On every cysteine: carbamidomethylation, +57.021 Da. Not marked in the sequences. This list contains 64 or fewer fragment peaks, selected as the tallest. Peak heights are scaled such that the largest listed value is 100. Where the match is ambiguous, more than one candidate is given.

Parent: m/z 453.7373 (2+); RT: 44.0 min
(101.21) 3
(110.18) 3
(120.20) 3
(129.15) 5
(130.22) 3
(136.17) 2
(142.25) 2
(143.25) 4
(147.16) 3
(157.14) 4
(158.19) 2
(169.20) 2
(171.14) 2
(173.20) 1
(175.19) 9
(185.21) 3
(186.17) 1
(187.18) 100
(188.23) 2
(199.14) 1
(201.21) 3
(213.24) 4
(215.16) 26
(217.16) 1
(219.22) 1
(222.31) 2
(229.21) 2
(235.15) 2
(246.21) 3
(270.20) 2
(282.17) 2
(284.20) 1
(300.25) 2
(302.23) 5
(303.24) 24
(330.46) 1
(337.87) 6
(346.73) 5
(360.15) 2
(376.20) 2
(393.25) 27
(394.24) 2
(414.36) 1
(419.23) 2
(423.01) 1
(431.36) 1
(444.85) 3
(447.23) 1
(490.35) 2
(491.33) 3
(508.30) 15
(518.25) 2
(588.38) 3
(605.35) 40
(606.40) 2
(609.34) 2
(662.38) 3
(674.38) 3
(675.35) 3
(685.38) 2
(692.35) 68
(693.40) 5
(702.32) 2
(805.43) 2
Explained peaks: 175.19 y1 +R, 246.21 y2 +A, 393.25 y3 +F, 508.30 y4 +D, 605.35 y5 +P, 303.24 y5++, 692.35 y6 +S, 346.73 y6++, 215.16 b2 +TL, 302.23 b3 +S, 157.14 y1-H2O, 229.21 y2-NH3, 491.33 y4-NH3, 588.38 y5-NH3, 674.38 y6-H2O, 675.35 y6-NH3, 187.18 a2, 444.85 precursor-H2O++, 120.20 imm F, 394.24 y3 13C, 606.40 y5 13C, 693.40 y6 13C
Best match: TLSPDFAR
Confidence: firm
Close rivals: none in contention
Modified residues: none
Chemical formula: C40H63N11O13
Calculated monoisotopic mass: 905.4607 Da
Precursor mass error: -0.7 ppm
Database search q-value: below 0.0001
Observed mass: 905.460 Da

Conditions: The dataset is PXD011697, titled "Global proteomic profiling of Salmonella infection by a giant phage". The sample originates from Salmonella phage SPN3US. Digested with trypsin. Recorded on Orbitrap Fusion Lumos. Expect fragment mass errors of up to 0.5 m/z.